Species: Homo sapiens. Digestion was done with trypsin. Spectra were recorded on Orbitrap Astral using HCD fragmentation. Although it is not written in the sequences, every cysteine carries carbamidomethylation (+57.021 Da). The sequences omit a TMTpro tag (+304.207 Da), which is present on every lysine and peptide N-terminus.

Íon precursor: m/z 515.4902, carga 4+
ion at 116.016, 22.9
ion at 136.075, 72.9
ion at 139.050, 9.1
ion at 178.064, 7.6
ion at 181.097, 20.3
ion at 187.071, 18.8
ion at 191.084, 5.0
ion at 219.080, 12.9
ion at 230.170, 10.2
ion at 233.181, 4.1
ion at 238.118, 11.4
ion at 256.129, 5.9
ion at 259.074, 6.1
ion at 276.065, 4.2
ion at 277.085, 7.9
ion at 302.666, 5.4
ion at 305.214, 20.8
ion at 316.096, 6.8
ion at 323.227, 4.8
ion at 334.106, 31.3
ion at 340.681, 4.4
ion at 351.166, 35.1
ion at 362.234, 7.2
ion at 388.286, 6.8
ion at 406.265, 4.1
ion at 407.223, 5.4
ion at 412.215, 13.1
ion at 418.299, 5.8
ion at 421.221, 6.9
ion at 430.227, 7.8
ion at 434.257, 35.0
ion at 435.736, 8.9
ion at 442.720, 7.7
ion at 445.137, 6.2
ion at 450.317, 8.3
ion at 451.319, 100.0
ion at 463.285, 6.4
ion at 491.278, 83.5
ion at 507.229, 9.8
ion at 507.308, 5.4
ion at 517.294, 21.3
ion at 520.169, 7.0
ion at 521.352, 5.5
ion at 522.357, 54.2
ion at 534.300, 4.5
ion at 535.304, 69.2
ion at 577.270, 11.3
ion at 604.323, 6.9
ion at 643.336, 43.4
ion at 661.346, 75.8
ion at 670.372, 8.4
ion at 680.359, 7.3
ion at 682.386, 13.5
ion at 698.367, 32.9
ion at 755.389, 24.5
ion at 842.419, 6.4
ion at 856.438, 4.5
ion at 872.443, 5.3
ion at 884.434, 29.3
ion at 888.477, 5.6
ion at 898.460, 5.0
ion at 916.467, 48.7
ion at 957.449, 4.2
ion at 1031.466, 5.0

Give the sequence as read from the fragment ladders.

The precursor at m/z 515.4902, charge 4+, has a neutral mass of 2057.932 Da.

With water plus a proton (19.018) as the starting point, the y ladder from the C-terminus reads:
y1 451.319: +432.301 = K(+304.21)
y2 522.357: +71.038 = A
y3 682.386: +160.029 = C(+57.02)
y4 842.419: +160.033 = C(+57.02)
y5 957.449: +115.030 = D
Delta mass, final y ion to intact peptide (MH+): 1101.49 = a stretch of undetermined residues

b series, N-terminal end first, starting from the mass of a proton (1.007):
b1 434.257: +433.250 = E with the terminal +304.21
b2 535.304: +101.047 = T
b3 698.367: +163.063 = Y
b4 755.389: +57.022 = G
b5 884.434: +129.045 = E
b6 1031.466: +147.032 = M(+15.99)

From b 1031.466, y 957.449 and the neutral mass: 71.03 = A

The sequence assigned to this spectrum is ETYGEM[Oxidation]ADCCAK, and its computed mass is 2057.935 Da.

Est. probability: 0.99
Fragment assignments:
Y immonium	136.08
internal-GE	187.07
internal-M[Oxidation]A-CO	191.08
internal-M[Oxidation]A	219.08
internal-EM[Oxidation]-H2O	259.07
internal-DC	276.07
internal-EM[Oxidation]	277.09
whole tag	305.21
internal-GEM[Oxidation]-H2O	316.10
internal-GEM[Oxidation]	334.11
a1	406.27
b1	434.26
y1	451.32
a2	507.31
b2-H2O	517.29
y2	522.36
b2	535.30
a3	670.37
b3-H2O	680.36
y3	682.39
b3	698.37
b4	755.39
y4	842.42
a5	856.44
b5	884.43
y5	957.45
b6	1031.47